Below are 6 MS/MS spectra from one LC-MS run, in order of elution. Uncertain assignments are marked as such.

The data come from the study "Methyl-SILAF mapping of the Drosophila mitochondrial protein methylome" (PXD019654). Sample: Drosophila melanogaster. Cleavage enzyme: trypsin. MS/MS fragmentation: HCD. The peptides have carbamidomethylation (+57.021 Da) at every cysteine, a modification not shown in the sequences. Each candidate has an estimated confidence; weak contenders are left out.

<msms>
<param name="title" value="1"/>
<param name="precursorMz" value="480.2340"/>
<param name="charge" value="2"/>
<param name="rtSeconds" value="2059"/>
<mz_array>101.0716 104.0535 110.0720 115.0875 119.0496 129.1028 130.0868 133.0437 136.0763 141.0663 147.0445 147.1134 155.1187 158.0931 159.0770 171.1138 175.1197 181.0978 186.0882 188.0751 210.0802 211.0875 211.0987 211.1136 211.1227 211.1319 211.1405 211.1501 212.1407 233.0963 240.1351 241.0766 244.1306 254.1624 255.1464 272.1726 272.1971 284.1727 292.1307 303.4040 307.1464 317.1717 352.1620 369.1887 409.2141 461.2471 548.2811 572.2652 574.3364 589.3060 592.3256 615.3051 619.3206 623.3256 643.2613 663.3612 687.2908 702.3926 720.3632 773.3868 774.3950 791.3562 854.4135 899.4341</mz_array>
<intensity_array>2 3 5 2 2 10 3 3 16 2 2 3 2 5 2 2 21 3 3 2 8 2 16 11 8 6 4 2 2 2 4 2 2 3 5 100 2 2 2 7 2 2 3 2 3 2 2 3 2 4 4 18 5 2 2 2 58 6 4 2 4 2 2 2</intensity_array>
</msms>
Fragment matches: 175.1197 (y_1 +R), 272.1726 (y_2 +P), 159.0770 (b_2 +TG), 572.2652 (b_5 +CPR), 687.2908 (b_6 +D), 158.0931 (y_1-17), 254.1624 (y_2-18), 255.1464 (y_2-17), 369.1887 (y_3-18), 623.3256 (y_5-17), 141.0663 (b_2-18), 133.0437 (imm(C(cam)))
Sequence: TGCPRDPR isolated at M+1, 0.95
PTMs: only the fixed ones; Intensity explained: 49%; Backbone bonds with an ion: 4 of 7; Precursor neutral mass: 958.453 Da (M+1 peak)

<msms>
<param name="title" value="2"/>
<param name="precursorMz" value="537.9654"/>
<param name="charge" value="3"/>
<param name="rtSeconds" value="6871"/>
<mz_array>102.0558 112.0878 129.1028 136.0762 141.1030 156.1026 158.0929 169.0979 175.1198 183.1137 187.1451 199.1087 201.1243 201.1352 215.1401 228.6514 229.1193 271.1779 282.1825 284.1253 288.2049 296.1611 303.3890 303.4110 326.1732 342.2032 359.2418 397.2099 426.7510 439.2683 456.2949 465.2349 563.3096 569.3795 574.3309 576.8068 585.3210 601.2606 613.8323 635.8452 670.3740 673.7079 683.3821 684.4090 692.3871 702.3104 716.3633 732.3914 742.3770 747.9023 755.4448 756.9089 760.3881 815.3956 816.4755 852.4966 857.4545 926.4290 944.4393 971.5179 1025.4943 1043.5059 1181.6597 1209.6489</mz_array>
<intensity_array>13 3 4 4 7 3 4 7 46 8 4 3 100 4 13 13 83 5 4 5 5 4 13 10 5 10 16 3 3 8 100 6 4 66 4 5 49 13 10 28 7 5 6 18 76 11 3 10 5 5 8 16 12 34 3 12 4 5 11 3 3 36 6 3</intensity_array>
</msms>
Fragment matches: none made
Sequence: not identified
Precursor neutral mass: 1610.874 Da

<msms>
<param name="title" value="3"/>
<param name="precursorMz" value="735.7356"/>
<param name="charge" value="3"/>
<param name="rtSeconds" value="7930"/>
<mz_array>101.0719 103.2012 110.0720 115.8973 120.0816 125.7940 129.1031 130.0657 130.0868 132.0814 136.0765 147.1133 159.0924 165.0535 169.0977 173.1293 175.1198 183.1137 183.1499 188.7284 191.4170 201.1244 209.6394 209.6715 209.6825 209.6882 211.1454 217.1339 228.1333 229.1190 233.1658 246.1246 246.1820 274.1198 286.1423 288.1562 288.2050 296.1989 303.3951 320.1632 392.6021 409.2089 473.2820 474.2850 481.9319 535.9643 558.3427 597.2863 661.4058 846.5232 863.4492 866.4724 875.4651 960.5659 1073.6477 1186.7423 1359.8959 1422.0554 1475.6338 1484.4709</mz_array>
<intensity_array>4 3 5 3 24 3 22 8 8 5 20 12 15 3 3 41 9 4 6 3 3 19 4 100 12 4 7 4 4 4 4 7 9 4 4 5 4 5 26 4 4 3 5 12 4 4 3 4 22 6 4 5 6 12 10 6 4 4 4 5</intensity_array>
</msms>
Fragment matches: 175.1198 (y_1 +R), 288.2050 (y_2 +L), 661.4058 (y_5 +PLY), 846.5232 (y_7 +GK), 960.5659 (y_8 +N), 1073.6477 (y_9 +L), 1186.7423 (y_10 +L), 201.1244 (b_2 +SL), 288.1562 (b_3 +S), 183.1137 (b_2-18), 173.1293 (a_2), 136.0765 (imm(Y)), 159.0924 (imm(W))
Sequence: SLSWDNDSLLLNGKPLYLR isolated at M+1, 0.80 or SLSWDN(deam)DSLLLNGKPLYLR, 0.20
Either deamidation, or the instrument picked a heavier isotope.
Precursor neutral mass: 2204.185 Da (M+1 peak)

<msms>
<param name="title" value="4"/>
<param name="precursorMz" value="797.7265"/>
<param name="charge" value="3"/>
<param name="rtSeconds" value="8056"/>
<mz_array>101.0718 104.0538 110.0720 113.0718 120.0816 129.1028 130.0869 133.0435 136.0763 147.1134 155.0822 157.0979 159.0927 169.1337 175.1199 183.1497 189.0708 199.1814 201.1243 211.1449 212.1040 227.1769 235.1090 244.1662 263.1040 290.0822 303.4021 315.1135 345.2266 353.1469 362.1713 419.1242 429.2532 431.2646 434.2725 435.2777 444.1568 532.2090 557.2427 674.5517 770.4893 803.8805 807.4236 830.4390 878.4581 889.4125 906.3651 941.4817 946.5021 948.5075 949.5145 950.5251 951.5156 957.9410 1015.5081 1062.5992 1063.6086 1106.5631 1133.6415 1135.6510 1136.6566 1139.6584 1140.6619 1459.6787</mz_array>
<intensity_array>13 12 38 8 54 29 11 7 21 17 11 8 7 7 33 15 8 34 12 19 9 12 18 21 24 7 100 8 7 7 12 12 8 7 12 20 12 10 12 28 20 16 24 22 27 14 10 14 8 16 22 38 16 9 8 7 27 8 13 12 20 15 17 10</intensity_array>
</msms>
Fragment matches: 175.1199 (y_1 +R), 345.2266 (y_3 +GI), 807.4236 (y_7), 878.4581 (y_8 +A), 1015.5081 (y_9 +H), 1459.6787 (y_14), 803.8805 (y_15(2+) +F), 227.1769 (b_2 +LL), 199.1814 (a_2), 315.1135 (internal PGC), 444.1568 (internal PGCE), 557.2427 (internal PGCEI), 104.0538 (imm(M)), 110.0720 (imm(H)), 120.0816 (imm(F)), 133.0435 (imm(C(cam)))
Sequence: LLPGCEIFSDAGNHASMIMGIR isolated at M+2, 0.90
PTMs: only the fixed ones; Intensity explained: 28%; Backbone bonds with an ion: 8 of 21; Precursor neutral mass: 2390.158 Da (M+2 peak)

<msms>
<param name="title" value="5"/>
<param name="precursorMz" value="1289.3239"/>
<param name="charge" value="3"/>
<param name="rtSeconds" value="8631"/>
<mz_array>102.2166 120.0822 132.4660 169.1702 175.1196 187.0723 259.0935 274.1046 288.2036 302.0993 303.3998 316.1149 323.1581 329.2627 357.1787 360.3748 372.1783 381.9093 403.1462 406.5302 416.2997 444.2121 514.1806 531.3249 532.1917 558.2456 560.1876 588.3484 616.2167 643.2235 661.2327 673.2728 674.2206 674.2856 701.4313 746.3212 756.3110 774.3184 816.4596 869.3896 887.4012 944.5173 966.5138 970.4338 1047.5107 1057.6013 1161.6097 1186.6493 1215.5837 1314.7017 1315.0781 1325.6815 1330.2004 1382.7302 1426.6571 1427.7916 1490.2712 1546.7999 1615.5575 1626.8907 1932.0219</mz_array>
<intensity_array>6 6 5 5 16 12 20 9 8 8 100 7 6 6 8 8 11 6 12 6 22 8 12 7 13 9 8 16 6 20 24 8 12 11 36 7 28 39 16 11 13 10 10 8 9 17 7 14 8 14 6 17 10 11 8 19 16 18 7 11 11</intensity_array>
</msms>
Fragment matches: 175.1196 (y_1 +R), 288.2036 (y_2 +L), 416.2997 (y_3 +K), 531.3249 (y_4 +D), 588.3484 (y_5 +G), 701.4313 (y_6 +L), 816.4596 (y_7 +D), 944.5173 (y_8 +Q), 1057.6013 (y_9 +L), 1186.6493 (y_10 +E), 1314.7017 (y_11 +Q), 1427.7916 (y_12 +I), 1626.8907 (y_14 +AQ), 1932.0219 (y_17 +GTF), 966.5138 (y_17(2+)), 1161.6097 (y_20(2+) +YNL), 1325.6815 (y_23(2+) +NDV), 274.1046 (b_3 +TDG), 403.1462 (b_4 +E), 532.1917 (b_5 +E), 661.2327 (b_6 +E), 774.3184 (b_7 +L), 887.4012 (b_8 +I), 1215.5837 (b_11 +TNL), 514.1806 (b_5-18), 643.2235 (b_6-18), 756.3110 (b_7-18), 869.3896 (b_8-18), 970.4338 (b_9-18), 746.3212 (a_7), 187.0723 (internal GE), 259.0935 (internal EE), 302.0993 (internal DGE), 316.1149 (internal GEE), 357.1787 (internal LQD), 372.1783 (internal EEL), 120.0822 (imm(F))
Sequence: TDGEEELITNLNDVYNLGTFAQIQELQDLGDKLR isolated at M+1, 0.35 or TDGEEELITN(deam)LNDVYNLGTFAQIQELQDLGDKLR, 0.30 or TDGEEELITNLN(deam)DVYNLGTFAQIQELQDLGDKLR, 0.25
Either deamidation, or the instrument picked a heavier isotope.
Precursor neutral mass: 3864.950 Da (M+1 peak)

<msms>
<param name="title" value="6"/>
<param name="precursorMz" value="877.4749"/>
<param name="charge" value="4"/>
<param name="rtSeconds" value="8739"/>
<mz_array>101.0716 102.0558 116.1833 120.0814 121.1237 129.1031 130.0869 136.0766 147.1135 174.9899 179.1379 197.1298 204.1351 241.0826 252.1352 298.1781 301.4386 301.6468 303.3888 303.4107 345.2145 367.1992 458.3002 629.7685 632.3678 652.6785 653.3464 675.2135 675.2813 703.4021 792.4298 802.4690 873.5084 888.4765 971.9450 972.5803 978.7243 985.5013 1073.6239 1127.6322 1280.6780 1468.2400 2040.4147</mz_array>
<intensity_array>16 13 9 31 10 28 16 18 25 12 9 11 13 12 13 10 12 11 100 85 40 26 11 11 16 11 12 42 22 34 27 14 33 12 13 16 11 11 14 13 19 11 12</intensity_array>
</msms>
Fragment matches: 147.1135 (y_1 +K), 345.2145 (y_3 +PT), 458.3002 (y_4 +L), 632.3678 (y_6 +SS), 703.4021 (y_7 +A), 802.4690 (y_8 +V), 873.5084 (y_9 +A), 972.5803 (y_10 +V), 1073.6239 (y_11 +T), 653.3464 (b_12(2+)), 129.1031 (y_1-18), 130.0869 (y_1-17), 1127.6322 (y_12-17), 298.1781 (internal SLP), 101.0716 (imm(Q)), 102.0558 (imm(E))
Sequence: AKEALQHLDEVAVQLEQSLGEAATVAVASSLPTK isolated at M+3, 0.55 or AKEALQHLDEVAVQ(deam)LEQSLGEAATVAVASSLPTK isolated at M+2, 0.25 or AKEALQHLDEVAVQLEQ(deam)SLGEAATVAVASSLPTK isolated at M+2, 0.05
Either deamidation, or the instrument picked a heavier isotope.
Precursor neutral mass: 3505.870 Da (M+3 peak)